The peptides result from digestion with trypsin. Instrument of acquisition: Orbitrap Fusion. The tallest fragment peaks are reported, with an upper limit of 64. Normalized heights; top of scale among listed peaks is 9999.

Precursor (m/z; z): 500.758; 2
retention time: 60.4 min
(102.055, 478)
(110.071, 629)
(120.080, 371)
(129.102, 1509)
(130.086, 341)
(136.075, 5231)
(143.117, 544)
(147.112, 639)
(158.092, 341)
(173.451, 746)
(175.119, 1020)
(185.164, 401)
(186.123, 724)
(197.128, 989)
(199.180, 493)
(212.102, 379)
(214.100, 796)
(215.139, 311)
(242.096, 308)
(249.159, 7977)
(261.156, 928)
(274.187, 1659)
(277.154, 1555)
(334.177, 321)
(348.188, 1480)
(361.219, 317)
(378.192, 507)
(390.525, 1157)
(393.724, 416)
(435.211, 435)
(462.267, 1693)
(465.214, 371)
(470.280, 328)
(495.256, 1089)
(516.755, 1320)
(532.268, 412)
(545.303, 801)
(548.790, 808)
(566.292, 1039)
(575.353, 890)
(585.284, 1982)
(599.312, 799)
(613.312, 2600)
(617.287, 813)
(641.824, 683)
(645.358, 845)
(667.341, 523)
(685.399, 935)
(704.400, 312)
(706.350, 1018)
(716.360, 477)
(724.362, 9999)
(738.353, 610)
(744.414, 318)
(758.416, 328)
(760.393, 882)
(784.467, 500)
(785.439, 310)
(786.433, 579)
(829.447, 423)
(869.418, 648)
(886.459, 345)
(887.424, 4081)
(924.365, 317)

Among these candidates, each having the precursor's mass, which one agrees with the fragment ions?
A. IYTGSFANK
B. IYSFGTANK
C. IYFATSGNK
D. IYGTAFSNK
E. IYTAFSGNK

D fits best. b and y ions matched: 6 for A, 5 for B, 6 for C, 10 for D and 5 for E.

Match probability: 99%
Ions assigned:
- 147.112: y1+
- 261.156: y2+
- 348.188: y3+
- 495.256: y4+
- 566.292: y5+
- 667.341: y6+
- 724.362: y7+
- 887.424: y8+
- 277.154: b2+
- 334.177: b3+
- 129.102: y1-H2O+
- 130.086: y1-NH3+
- 706.350: y7-H2O+
- 869.418: y8-H2O+
- 435.211: y8-H2O++
- 249.159: a2+
- 120.080: imm(F)
- 136.075: imm(Y)